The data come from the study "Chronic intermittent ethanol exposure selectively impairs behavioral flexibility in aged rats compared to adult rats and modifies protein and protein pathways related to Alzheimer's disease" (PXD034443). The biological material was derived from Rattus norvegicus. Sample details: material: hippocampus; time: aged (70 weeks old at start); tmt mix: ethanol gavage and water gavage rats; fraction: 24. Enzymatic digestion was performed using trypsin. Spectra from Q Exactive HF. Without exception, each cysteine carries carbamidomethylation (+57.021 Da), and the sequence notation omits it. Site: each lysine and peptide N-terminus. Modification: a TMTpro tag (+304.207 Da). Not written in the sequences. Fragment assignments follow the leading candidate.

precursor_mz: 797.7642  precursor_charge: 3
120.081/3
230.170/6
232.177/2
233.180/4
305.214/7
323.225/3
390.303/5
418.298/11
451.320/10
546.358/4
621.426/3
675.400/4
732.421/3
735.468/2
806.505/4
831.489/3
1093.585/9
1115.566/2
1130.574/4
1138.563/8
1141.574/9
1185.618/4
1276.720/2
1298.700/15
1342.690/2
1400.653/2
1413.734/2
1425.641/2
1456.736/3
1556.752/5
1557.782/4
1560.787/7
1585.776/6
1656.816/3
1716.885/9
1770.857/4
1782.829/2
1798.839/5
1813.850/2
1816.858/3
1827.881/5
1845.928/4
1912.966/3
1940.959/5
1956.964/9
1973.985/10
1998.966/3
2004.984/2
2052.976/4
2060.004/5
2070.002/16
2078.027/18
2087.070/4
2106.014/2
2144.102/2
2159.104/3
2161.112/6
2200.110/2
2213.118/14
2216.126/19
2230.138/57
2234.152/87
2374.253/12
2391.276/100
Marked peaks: none
Best match: no peptide assigned